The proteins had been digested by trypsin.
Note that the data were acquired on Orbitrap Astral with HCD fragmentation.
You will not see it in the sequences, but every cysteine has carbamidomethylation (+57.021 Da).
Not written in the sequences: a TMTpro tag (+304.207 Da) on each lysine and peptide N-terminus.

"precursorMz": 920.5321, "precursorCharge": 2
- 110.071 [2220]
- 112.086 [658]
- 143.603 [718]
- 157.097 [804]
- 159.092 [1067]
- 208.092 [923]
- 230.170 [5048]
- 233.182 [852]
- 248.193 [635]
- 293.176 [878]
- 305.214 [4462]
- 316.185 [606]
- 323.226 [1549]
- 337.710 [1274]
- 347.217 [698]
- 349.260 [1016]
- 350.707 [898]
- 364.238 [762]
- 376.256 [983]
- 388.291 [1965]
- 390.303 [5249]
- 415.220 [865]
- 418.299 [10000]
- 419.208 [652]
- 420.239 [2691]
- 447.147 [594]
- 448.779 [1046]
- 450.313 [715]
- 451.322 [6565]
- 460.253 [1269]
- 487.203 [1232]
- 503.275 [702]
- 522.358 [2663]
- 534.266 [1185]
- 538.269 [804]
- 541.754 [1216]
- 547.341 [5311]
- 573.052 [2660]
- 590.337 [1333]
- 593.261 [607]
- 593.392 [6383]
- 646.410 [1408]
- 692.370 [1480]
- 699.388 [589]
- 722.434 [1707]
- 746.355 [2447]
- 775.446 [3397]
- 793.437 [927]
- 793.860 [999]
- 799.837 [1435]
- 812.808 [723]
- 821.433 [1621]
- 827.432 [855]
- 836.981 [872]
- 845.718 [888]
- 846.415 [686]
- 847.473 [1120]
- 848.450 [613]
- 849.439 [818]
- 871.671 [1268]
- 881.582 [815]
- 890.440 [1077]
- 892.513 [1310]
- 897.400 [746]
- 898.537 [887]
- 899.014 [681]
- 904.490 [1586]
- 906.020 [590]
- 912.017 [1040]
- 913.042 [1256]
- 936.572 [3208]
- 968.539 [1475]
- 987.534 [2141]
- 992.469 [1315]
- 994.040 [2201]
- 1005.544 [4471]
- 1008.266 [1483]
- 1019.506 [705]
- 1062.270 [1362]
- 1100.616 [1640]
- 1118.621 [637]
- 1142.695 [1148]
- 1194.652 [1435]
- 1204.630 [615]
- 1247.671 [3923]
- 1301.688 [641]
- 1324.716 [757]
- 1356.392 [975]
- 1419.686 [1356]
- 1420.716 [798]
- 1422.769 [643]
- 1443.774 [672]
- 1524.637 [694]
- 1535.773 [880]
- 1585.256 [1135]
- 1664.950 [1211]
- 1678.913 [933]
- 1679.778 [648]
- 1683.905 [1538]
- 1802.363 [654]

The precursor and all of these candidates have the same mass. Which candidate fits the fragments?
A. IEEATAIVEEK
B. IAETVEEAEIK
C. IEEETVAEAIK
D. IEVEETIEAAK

Choose D, IEVEETIEAAK. Series b and y, matched ions: 4 for A, 3 for B, 5 for C and 15 for D.

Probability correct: 99%
Annotation:
* 418.299 = b1
* 451.322 = y1
* 593.392 = y3
* 547.341 = b2
* 390.303 = a1
* 1005.544 = b6
* 305.214 = tag ion
* 1247.671 = b8
* 775.446 = b4
* 936.572 = y6
* 522.358 = y2
* 987.534 = b6-H2O
* 722.434 = y4
* 1100.616 = b7-H2O
* 904.490 = b5
* 1194.652 = y8
* 646.410 = b3
* 487.203 = int. EVEE
* 912.017 = parent-NH3++
* 415.220 = int. TIEA
* 1422.769 = y10
* 1118.621 = b7